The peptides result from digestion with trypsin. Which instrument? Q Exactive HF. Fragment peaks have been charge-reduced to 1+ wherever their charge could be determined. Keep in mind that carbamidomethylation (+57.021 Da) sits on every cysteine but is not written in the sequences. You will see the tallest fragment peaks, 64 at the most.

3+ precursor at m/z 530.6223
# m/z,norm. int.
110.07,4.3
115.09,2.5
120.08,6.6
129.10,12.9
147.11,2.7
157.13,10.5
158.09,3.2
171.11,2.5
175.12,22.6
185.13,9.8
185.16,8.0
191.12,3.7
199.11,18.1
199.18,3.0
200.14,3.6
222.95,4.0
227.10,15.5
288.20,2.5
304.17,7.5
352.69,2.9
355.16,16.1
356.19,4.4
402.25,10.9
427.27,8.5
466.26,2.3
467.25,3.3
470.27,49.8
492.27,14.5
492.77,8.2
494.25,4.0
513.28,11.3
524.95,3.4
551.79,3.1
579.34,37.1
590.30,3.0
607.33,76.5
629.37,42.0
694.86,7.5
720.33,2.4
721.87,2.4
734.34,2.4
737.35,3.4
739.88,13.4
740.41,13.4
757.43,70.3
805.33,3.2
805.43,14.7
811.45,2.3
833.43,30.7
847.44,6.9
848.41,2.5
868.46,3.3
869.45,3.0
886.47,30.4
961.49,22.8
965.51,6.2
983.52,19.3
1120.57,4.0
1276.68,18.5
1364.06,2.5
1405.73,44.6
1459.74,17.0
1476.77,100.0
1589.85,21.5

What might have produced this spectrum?
LAERHPEQVQNLR (confident)

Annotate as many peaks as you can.
110.07 is imm. H, 157.13 is a2, 158.09 is y1-NH3, 175.12 is y1, 185.13 is b2, 199.11 is int(PE-CO), 227.10 is int(PE), 288.20 is y2, 304.17 is b5++, 352.69 is b6++, 355.16 is int(PEQ), 402.25 is y3, 470.27 is b4, 492.27 is y8++, 494.25 is int(AERH), 513.28 is y4-NH3, 524.95 is prec-NH3+++, 551.79 is y9-H2O++, 579.34 is a5, 590.30 is b5-NH3, 607.33 is b5, 629.37 is y5, 694.86 is y11-NH3++, 740.41 is y6-NH3, 757.43 is y6, 805.43 is a7, 833.43 is b7, 868.46 is y7-H2O, 869.45 is y7-NH3, 886.47 is y7, 961.49 is b8, 965.51 is y8-H2O, 983.52 is y8, 1276.68 is y10, 1405.73 is y11, 1459.74 is y12-NH3, 1476.77 is y12, 1589.85 is prec

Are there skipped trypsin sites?
The chain stayed uncut after R4, which makes 1.

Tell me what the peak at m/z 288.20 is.
Peak at m/z 288.20, assigned y2: the last 2 residues (LR), charge 1+.

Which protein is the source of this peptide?
4-aminobutyrate aminotransferase (BJF96_g9582, A0A2J8CPC2), residues 384 to 396.